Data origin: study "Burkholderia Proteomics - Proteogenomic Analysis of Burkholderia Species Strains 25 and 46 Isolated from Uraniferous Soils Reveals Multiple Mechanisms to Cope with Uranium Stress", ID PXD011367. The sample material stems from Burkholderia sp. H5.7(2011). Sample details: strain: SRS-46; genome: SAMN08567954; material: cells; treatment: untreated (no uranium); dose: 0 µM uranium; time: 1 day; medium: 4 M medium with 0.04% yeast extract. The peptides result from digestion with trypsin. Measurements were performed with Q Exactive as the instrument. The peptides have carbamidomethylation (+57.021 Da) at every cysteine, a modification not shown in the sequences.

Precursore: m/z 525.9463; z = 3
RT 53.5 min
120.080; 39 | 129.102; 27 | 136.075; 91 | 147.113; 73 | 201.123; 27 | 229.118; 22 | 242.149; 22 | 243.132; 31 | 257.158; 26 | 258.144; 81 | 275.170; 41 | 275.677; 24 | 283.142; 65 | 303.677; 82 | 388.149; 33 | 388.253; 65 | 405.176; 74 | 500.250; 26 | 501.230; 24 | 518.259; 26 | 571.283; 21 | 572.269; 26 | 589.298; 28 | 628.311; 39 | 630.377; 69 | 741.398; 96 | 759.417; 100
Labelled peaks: {"759.417": "y6", "258.144": "y2-NH3", "405.176": "b3", "147.113": "y1", "630.377": "y5", "388.253": "y3", "275.170": "y2", "120.080": "imm F", "388.149": "b3-NH3", "243.132": "int EI", "589.298": "b5", "129.102": "y1-H2O", "201.123": "int EV-CO", "257.158": "y2-H2O", "500.250": "b4-H2O", "518.259": "b4", "572.269": "b5-NH3", "501.230": "b4-NH3", "229.118": "int EV", "242.149": "int LQ", "571.283": "b5-H2O"}
Peptide: QFEIAEVEELLQK - very high
PTMs: none
Calculated mass: 1574.8192 Da
Precursor mass error: -1.3 ppm
Intensity explained: 69%
Bond coverage: 8 of 12
Observed mass: 1574.817 Da
Order not fixed by the main ion series: Q1-E3, E6-V7, E9-L10